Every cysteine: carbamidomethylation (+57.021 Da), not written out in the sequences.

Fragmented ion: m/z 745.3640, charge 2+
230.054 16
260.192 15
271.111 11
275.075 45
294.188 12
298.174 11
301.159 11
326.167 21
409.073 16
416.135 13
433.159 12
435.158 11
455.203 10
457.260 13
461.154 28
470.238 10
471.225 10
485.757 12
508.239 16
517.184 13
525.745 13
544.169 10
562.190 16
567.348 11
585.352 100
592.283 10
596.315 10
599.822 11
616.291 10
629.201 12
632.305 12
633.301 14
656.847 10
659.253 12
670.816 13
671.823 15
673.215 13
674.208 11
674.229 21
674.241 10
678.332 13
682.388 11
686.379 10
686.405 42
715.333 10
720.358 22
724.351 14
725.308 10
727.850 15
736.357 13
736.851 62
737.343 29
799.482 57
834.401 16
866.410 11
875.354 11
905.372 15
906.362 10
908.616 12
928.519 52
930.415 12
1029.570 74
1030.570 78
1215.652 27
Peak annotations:
  260.192 y2
  275.075 b2
  326.167 int(PEV)
  433.159 a3
  461.154 b3
  567.348 y5-H2O
  585.352 y5
  674.208 b5-NH3
  686.405 y6
  736.357 precursor-H2O²⁺
  736.851 precursor-NH3²⁺
  799.482 y7
  905.372 b7
  928.519 y8
  1029.570 y9
  1030.570 y9 13C
  1215.652 y10
Plausible peptides:
1) CNWTELTPEVLK 0.99
Mods: only the fixed ones
Elemental formula: C66H104N16O21S
Theoretical neutral mass: 1488.7283 Da
Intensity explained: 52%
Backbone bonds with an ion: 7 of 11
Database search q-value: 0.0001
Residues the ladder does not order: C1-N2, P8-V10, L11-K12

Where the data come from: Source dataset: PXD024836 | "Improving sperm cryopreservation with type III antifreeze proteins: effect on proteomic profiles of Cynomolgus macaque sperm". Sample conditions: organism: Macaca fascicularis; material: sperm. Protease used: trypsin. For these measurements the instrument was timsTOF Pro.